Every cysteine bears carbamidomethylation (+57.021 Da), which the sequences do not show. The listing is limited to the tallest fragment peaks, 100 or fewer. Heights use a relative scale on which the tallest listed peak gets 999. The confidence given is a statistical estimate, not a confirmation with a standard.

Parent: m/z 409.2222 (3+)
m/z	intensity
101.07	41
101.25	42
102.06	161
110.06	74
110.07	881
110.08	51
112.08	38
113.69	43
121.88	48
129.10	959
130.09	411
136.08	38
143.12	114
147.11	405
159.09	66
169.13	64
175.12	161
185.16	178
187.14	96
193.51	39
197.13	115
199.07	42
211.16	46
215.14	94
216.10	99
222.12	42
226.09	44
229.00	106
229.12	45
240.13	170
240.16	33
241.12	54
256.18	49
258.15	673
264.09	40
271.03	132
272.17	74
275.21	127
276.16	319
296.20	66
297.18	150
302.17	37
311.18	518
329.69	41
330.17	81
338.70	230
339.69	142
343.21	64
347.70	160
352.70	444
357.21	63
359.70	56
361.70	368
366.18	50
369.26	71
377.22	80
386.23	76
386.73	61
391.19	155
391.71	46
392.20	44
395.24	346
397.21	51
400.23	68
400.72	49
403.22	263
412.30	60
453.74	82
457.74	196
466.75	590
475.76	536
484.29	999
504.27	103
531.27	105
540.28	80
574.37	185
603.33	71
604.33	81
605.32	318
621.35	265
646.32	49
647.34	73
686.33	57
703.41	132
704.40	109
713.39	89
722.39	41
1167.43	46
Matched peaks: 147.11: y1, 276.16: y2, 391.19: y3, 504.27: y4, 605.32: y5, 256.18: b2, 369.26: b3, 484.29: b4, 621.35: b5, 311.18: b5++, 722.39: b6, 361.70: b6++, 475.76: b8++, 540.28: b9++, 129.10: y1-H2O, 130.09: y1-NH3, 258.15: y2-H2O, 603.33: b5-H2O, 302.17: b5-H2O++, 352.70: b6-H2O++, 466.75: b8-H2O++, 531.27: b9-H2O++, 403.22: p-H2O+++, 187.14: internal-TL-CO, 197.13: internal-TL-H2O, 215.14: internal-TL, 229.12: internal-ID, 330.17: internal-TLD, 102.06: immonium E, 110.07: immonium H
First choice: RVIDHTLDEK, confident
Formula: C52H88N16O18
Calculated mass: 1224.6463 Da
Backbone bonds with an ion: 8 of 9
Taxon: Saccharomyces cerevisiae
Stretches of unproven order: R1-V2

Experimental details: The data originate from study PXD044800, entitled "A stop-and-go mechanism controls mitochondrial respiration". The sample analysed here came from Saccharomyces cerevisiae. The sample: material: mitochondria. Digested with trypsin. Data acquired on Orbitrap Exploris 480.